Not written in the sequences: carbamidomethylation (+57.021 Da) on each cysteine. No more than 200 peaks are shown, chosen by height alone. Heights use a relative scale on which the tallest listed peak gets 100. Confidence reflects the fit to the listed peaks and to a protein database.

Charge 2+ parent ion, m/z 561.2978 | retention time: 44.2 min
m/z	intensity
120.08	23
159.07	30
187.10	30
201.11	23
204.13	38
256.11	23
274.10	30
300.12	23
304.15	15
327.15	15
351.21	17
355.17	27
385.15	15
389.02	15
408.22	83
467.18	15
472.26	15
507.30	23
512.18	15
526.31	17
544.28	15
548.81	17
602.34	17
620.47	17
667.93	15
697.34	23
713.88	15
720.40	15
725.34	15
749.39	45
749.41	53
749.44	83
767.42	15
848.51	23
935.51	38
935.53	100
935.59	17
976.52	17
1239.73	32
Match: GESVELVGFGK
Assignment confidence: 0.99
Could also be: -
Molecular formula: C50H80N12O17
Calculated mass: 1120.5764 Da
Precursor error: +4.1 ppm
Explained intensity: 39%
From protein: DNA-binding protein HU (hup, Q9ZL08)
Protein positions: 40-50
Precursor neutral mass: 1120.581 Da
Stretches of unproven order: G1-E2, E5-L6, G10-K11
Ion assignments: 120.08 = imm(F); 159.07 = a(2); 187.10 = y(2)-NH3; 204.13 = y(2); 274.10 = b(3); 351.21 = y(3); 355.17 = b(4)-H2O; 408.22 = y(4); 507.30 = y(5); 749.41 = y(7); 848.51 = y(8); 935.51 = y(9)

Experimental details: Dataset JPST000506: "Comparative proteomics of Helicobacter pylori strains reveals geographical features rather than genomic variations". Experimental condition: organism: Helicobacter pylori. Enzyme used for proteolysis: trypsin.